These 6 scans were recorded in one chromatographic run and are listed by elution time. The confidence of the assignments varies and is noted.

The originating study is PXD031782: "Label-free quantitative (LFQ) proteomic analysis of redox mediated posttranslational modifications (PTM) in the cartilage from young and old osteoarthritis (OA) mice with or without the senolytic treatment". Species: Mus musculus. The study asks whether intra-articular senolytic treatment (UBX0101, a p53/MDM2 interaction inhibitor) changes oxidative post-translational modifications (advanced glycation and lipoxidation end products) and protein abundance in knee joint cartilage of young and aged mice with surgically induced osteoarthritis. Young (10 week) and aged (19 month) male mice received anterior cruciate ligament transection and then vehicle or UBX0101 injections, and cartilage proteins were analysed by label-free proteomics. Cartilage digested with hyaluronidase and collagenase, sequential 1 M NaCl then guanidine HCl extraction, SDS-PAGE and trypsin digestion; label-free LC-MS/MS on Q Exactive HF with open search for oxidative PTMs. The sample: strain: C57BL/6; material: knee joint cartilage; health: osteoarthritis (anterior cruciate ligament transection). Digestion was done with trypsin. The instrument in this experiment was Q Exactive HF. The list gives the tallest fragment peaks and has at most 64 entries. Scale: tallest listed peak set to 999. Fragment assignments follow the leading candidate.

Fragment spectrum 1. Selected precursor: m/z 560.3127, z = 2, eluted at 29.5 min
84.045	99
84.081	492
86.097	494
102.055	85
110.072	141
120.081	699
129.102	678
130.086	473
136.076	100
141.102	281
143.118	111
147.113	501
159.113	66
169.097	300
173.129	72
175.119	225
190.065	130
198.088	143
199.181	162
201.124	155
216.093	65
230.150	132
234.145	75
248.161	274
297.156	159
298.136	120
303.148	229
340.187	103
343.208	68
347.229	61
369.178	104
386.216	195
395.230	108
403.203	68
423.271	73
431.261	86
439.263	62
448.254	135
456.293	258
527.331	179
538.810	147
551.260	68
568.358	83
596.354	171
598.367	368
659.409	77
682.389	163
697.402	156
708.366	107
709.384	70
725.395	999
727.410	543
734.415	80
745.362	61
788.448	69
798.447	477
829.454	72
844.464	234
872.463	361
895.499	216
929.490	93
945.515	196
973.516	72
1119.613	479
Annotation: 84.045 is immonium E-H2O | 84.081 is immonium K-NH3 | 86.097 is immonium L/I | 102.055 is immonium E | 120.081 is immonium F | 129.102 is y1-H2O | 130.086 is y1-NH3 | 147.113 is y1 | 230.150 is y2-H2O | 248.161 is y2 | 340.187 is internal PLE | 386.216 is b3 | 395.230 is y3 | 568.358 is a5 | 596.354 is b5 | 697.402 is a6 | 708.366 is b6-NH3 | 725.395 is b6 | 734.415 is y6 | 844.464 is a7 | 872.463 is b7 | 945.515 is a8 | 973.516 is b8 | 1119.613 is prec
First choice: (+43.01)-SVRPLEFTK
Match probability: 0.65
Next best: something unlisted 0.35
Neutral mass: 1118.611 Da

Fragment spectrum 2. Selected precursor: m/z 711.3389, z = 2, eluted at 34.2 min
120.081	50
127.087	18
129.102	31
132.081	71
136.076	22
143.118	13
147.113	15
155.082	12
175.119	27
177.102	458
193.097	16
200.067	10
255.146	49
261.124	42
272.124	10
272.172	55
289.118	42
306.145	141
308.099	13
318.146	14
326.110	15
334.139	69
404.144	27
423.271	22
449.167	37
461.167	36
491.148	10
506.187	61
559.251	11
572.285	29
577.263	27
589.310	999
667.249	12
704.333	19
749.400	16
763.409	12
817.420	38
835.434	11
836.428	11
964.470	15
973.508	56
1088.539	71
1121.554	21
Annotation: 120.081 is immonium F | 127.087 is internal PG-CO | 136.076 is immonium Y | 155.082 is internal PG | 175.119 is y1 | 177.102 is a1 | 255.146 is y2-NH3 | 261.124 is internal YP | 272.124 is internal DGV | 272.172 is y2 | 306.145 is a2 | 318.146 is internal PGY | 334.139 is b2 | 449.167 is b3 | 506.187 is b4 | 572.285 is y5-NH3 | 589.310 is y5 | 704.333 is y6 | 817.420 is y7 | 973.508 is y9 | 1088.539 is y10
First choice: (+57.02)-FEDGVLDPGYPR
Match probability: 0.75
Next best: something unlisted 0.25
Neutral mass: 1420.663 Da

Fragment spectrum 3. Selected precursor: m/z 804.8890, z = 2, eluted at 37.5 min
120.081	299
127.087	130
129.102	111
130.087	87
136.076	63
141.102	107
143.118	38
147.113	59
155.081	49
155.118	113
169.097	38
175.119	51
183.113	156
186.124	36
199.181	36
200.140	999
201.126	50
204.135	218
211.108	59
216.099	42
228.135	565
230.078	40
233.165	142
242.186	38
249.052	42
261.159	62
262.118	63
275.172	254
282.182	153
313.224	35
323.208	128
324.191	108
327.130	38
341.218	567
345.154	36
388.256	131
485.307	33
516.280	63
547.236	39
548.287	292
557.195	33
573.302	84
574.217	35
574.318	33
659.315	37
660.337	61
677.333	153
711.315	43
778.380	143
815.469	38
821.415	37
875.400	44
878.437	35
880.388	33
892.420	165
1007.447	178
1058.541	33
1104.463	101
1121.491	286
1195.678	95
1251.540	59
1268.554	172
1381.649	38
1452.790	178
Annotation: none made
First choice: unidentified
Neutral mass: 1607.763 Da

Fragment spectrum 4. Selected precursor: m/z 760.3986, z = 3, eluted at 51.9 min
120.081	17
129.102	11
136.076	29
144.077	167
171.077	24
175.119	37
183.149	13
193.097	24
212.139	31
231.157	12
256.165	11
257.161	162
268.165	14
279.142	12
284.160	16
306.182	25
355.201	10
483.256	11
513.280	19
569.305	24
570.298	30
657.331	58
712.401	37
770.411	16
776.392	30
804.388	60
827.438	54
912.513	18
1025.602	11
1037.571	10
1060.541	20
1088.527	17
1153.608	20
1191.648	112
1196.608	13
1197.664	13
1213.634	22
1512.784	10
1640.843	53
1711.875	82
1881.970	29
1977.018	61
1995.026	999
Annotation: 120.081 is immonium F | 129.102 is y1-H2O | 827.438 is b18-H2O^2+ | 1711.875 is b19-NH3 | 1881.970 is y19 | 1977.018 is y20-H2O | 1995.026 is y20
First choice: GPAGIGRTGRGMGGLFSVGETTAK selected as M+2
Match probability: 0.30
Next best: IDVYLYEVDIKPDKC(+57.02)PRR 0.15; something unlisted 0.55
Neutral mass: 2278.174 Da (M+2 peak)

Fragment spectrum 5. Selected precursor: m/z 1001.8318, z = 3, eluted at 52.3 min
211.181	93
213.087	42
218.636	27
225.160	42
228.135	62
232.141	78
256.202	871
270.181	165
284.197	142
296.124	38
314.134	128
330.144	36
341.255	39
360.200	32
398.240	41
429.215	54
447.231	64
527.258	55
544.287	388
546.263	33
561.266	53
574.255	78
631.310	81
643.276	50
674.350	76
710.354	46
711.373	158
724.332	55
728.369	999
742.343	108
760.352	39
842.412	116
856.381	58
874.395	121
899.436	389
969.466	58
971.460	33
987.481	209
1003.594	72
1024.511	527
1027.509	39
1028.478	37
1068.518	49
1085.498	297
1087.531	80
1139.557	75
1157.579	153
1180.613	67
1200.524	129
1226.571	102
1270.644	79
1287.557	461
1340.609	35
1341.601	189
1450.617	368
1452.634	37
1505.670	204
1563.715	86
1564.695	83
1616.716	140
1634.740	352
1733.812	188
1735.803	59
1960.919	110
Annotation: 213.087 is internal PD | 228.135 is internal NI | 232.141 is y2 | 256.202 is a2 | 284.197 is b2 | 296.124 is internal PDT-H2O | 314.134 is internal PDT | 360.200 is y3 | 398.240 is internal NIVA | 429.215 is y4-H2O | 447.231 is y4 | 527.258 is y5-NH3 | 544.287 is y5 | 561.266 is internal PYSVN | 574.255 is internal PDTPY | 631.310 is y6 | 674.350 is internal PYSVNI | 710.354 is y7-H2O | 728.369 is y7 | 842.412 is y8 | 899.436 is y9 | 1028.478 is y10 | 1085.498 is y11 | 1157.579 is b10 | 1200.524 is y12 | 1287.557 is y13 | 1450.617 is y14 | 1563.715 is y15 | 1616.716 is y16-H2O | 1634.740 is y16 | 1733.812 is y17 | 1960.919 is y19
First choice: (+57.02)-LIPDTPYSVNIVALYSDGEGNPSPSQGR
Match probability: 0.75
Next best: something unlisted 0.25
Neutral mass: 3002.474 Da

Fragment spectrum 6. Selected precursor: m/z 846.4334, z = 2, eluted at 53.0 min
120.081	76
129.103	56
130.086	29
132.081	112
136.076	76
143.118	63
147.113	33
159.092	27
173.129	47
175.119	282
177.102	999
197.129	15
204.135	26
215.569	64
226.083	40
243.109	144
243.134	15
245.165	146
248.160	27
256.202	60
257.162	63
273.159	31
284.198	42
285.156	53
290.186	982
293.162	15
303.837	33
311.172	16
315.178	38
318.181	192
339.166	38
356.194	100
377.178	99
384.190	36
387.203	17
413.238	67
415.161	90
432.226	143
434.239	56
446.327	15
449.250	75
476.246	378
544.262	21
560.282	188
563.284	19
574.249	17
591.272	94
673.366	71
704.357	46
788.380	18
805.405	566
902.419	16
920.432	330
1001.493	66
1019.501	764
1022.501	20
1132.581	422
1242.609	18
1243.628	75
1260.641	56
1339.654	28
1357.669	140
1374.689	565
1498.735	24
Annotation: 120.081 is immonium F | 175.119 is y1 | 177.102 is a1 | 243.109 is internal NQ | 290.186 is a2 | 318.181 is b2 | 356.194 is internal INQ | 377.178 is y3 | 432.226 is b3 | 476.246 is y4 | 560.282 is b4 | 574.249 is y5-NH3 | 591.272 is y5 | 673.366 is b5 | 704.357 is y6 | 788.380 is y7-NH3 | 805.405 is y7 | 902.419 is y8-H2O | 920.432 is y8 | 1001.493 is y9-H2O | 1019.501 is y9 | 1132.581 is y10 | 1260.641 is y11 | 1357.669 is y12-NH3 | 1374.689 is y12
First choice: (+57.02)-FINQIVDTLDVSDR
Match probability: 0.70
Next best: something unlisted 0.30
Neutral mass: 1690.852 Da